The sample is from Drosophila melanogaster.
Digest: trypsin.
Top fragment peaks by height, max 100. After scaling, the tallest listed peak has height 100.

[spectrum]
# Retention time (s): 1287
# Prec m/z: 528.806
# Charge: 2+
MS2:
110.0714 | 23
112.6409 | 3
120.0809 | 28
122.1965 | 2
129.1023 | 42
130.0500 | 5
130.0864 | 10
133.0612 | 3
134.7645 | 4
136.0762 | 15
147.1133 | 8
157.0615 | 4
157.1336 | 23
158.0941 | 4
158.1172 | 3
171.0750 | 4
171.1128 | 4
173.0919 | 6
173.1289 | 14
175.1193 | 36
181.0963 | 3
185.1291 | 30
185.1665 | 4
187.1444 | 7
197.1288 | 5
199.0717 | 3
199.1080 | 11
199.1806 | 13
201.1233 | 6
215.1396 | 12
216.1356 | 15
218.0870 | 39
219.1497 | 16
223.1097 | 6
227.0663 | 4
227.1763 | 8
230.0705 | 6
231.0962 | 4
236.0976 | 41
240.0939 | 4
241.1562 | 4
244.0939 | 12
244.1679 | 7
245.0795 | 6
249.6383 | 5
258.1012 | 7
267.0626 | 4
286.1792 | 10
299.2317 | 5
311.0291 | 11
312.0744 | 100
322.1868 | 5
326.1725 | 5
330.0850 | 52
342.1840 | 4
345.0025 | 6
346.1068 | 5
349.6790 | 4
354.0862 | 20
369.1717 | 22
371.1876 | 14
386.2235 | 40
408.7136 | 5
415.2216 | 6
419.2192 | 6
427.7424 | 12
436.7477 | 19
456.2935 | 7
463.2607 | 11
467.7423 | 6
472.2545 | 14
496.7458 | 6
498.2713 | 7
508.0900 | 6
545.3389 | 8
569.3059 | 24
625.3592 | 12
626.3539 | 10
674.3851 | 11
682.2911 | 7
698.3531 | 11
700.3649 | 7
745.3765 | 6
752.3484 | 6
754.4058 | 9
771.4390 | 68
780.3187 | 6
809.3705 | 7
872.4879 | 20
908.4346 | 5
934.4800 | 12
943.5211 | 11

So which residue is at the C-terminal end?
Arginine, i.e. R.

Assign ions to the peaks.
a2 = 157.1336, y1-17 = 158.0941, y1 = 175.1193, b2 = 185.1291, b3 = 286.1792, y6^2 = 386.2235, y7-18^2 = 427.7424, y7^2 = 436.7477, y8-18^2 = 463.2607, y4 = 545.3389, y5 = 674.3851, b7 = 754.4058, y6 = 771.4390, y7 = 872.4879, y8 = 943.5211

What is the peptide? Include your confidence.
1) IATPEELKR 99%

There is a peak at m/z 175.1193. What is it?
m/z 175.1193: y1, the last residue (R), charge 1+.